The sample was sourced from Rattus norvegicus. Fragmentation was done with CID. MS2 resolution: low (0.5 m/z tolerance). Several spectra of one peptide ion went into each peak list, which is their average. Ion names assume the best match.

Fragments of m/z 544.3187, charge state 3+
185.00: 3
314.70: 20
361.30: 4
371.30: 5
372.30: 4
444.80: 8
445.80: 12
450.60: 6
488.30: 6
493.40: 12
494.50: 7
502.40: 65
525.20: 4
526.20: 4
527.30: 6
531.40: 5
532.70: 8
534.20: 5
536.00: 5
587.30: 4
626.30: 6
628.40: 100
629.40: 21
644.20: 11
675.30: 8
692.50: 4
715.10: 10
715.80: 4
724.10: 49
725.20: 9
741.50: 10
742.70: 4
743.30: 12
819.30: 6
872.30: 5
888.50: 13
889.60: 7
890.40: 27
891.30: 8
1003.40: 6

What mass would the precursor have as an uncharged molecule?
It comes to 1629.934 Da, via (m/z − 1.00728) × 3.

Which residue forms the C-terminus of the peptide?
Lysine, symbol K.

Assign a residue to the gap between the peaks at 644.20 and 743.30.
The two peaks differ by 99.10; this matches valine (V), residue mass 99.07.

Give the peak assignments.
[(361.30, "y3"), (531.40, "y5"), (628.40, "y6"), (314.70, "y6 2+"), (741.50, "y7"), (371.30, "y7 2+"), (888.50, "y8"), (444.80, "y8 2+"), (724.10, "y14 2+"), (185.00, "b2"), (488.30, "b5"), (644.20, "b7"), (743.30, "b8"), (890.40, "b9"), (445.80, "b9 2+"), (1003.40, "b10"), (502.40, "b10 2+"), (692.50, "b14 2+"), (715.10, "y14-H2O 2+"), (527.30, "b6-H2O"), (626.30, "b7-H2O"), (872.30, "b9-H2O"), (493.40, "b10-H2O 2+"), (629.40, "y6 isotope"), (889.60, "y8 isotope"), (891.30, "b9 isotope")]

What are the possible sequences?
AISESGVVFLPGLLTK (almost certain, 99%)

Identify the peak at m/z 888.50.
The annotation at m/z 888.50 is y8, which stands for the last 8 residues (FLPGLLTK), charge 1+.

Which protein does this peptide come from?
Liver carboxylesterase 1F (Ces1f, Q64573), residues 243 to 258.

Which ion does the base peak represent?
m/z: 628.40 | Ion: y6 | Description: the last 6 residues (PGLLTK), charge 1+